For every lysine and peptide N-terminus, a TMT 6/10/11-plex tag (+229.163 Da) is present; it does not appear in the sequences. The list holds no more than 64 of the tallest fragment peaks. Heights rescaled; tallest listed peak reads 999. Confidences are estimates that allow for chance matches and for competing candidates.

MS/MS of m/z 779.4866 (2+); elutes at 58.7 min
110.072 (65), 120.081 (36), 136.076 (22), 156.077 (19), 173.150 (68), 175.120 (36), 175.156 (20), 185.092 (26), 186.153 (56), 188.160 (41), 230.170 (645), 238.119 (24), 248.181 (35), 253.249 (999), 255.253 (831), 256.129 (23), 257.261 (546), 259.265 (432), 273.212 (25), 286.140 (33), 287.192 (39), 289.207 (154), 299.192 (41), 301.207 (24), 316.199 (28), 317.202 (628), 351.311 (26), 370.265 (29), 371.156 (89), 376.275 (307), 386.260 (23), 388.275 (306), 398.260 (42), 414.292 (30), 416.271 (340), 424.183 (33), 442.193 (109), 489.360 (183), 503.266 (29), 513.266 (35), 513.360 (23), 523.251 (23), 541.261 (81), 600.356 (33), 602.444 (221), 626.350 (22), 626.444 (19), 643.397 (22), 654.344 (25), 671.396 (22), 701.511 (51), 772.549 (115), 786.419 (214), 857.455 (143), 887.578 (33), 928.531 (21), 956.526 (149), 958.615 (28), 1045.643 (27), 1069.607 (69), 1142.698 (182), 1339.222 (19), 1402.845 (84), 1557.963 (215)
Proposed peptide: SVPSADAVLLK
Probability correct: 0.99
Competing matches: none found
PTMs: only the fixed ones | Precursor mass error: +2.8 ppm | Share of listed intensity explained: 54% | Cleavages seen: 10 of 10 | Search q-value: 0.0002 | Observed mass: 1556.959 Da | Stretches of unproven order: none
Peak assignments:
110.072 65 none
120.081 36 none
136.076 22 none
156.077 19 none
173.150 68 none
175.120 36 none
175.156 20 none
185.092 26 none
186.153 56 none
188.160 41 none
230.170 645 tag ion
238.119 24 internal-PSA-H2O
248.181 35 none
253.249 999 none
255.253 831 none
256.129 23 internal-PSA
257.261 546 none
259.265 432 none
273.212 25 none
286.140 33 internal-DAV
287.192 39 none
289.207 154 a(1)
299.192 41 none
301.207 24 none
316.199 28 none
317.202 628 b(1)
351.311 26 none
370.265 29 none
371.156 89 internal-PSAD
376.275 307 y(1)
386.260 23 none
388.275 306 a(2)
398.260 42 b(2)-H2O
414.292 30 none
416.271 340 b(2)
424.183 33 none
442.193 109 internal-PSADA
489.360 183 y(2)
503.266 29 none
513.266 35 none
513.360 23 none
523.251 23 none
541.261 81 internal-PSADAV
600.356 33 b(4)
602.444 221 y(3)
626.350 22 none
626.444 19 none
643.397 22 a(5)
654.344 25 none
671.396 22 b(5)
701.511 51 y(4)
772.549 115 y(5)
786.419 214 b(6)
857.455 143 b(7)
887.578 33 y(6)
928.531 21 a(8)
956.526 149 b(8)
958.615 28 y(7)
1045.643 27 y(8)
1069.607 69 b(9)
1142.698 182 y(9)
1339.222 19 none
1402.845 84 none
1557.963 215 prec

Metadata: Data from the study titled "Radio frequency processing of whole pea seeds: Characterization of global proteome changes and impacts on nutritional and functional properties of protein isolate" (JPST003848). Species of origin: Lathyrus oleraceus subsp. oleraceus. Sample conditions: material: seed protein isolate. The enzyme used for digestion was trypsin. Data were collected on Q Exactive.